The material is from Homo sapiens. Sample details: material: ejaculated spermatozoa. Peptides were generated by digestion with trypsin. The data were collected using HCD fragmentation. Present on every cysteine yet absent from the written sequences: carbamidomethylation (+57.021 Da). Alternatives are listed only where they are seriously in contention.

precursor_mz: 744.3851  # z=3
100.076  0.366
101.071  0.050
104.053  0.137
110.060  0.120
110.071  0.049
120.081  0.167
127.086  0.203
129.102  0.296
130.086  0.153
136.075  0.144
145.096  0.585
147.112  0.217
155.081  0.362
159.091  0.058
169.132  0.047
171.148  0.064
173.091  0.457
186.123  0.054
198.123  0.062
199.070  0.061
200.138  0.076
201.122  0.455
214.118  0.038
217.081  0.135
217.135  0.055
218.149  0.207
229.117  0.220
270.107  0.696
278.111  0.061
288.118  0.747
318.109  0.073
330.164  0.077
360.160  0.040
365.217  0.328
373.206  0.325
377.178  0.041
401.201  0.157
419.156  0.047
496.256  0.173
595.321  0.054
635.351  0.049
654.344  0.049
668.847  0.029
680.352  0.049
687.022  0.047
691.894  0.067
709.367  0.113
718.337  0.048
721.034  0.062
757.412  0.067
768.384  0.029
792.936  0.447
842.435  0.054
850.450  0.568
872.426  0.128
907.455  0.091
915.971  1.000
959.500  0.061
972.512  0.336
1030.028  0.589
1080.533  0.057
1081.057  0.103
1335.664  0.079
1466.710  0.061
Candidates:
- ATDIMDAMLRKLYNVMFAK	almost certain
Modifications: none
Chemical formula: C99H163N25O27S3
Monoisotopic mass: 2230.1312 Da
Assignments:
104.053  imm(M)
120.081  imm(F)
129.102  y1-H2O
130.086  y1-NH3
136.075  imm(Y)
145.096  a2
147.112  y1
155.081  b2-H2O
173.091  b2
186.123  int(NV-CO)
199.070  int(TD-H2O)
200.138  y2-H2O
201.122  y2-NH3
214.118  int(NV)
217.081  int(TD)
218.149  y2
229.117  int(DI)
270.107  b3-H2O
278.111  int(YN)
288.118  b3
318.109  int(MDA)
330.164  int(TDI)
360.160  int(DIM)
365.217  y3
373.206  a4
377.178  int(YNV)
401.201  b4
496.256  y4
595.321  y5
635.351  y10++
680.352  b12++
687.022  y17+++
691.894  y11++
709.367  y6
757.412  y12++
792.936  y13++
850.450  y14++
872.426  y7
907.455  y15-NH3++
915.971  y15++
972.512  y16++
1030.028  y17++